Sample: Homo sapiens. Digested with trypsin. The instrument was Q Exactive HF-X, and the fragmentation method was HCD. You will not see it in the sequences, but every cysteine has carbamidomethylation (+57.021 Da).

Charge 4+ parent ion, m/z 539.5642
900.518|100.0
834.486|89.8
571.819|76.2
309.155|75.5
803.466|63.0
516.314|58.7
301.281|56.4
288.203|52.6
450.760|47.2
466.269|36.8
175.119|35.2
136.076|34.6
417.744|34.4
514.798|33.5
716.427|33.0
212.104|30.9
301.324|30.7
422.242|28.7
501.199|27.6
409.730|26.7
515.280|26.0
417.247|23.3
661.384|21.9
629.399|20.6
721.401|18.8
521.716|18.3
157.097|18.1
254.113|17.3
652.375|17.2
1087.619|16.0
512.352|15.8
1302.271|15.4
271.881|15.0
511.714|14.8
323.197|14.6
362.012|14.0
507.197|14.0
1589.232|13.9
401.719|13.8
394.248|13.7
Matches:
1. KNHLVEIPPNLPSSLVELR - confident, 99%
Calculated monoisotopic mass: 2154.2161 Da | Precursor error: +5.4 ppm | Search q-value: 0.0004 | Protein: Biglycan (BGN, P21810) | Position in protein: 147-165 | Protein's organism: Homo sapiens | Cleavage: one end was not made by the enzyme | Order not shown by the fragments: K1-E6
Assignments: 175.119: y1, 212.104: internal PN, 288.203: y2, 309.155: internal PPN, 417.247: y3, 417.744: b7^2+, 422.242: internal IPPN, 450.760: y8^2+, 466.269: b8^2+, 514.798: b9^2+, 516.314: y4, 571.819: b10^2+, 629.399: y5, 652.375: y12-18^2+, 661.384: y12^2+, 716.427: y6, 721.401: b6, 803.466: y7, 834.486: b7, 900.518: y8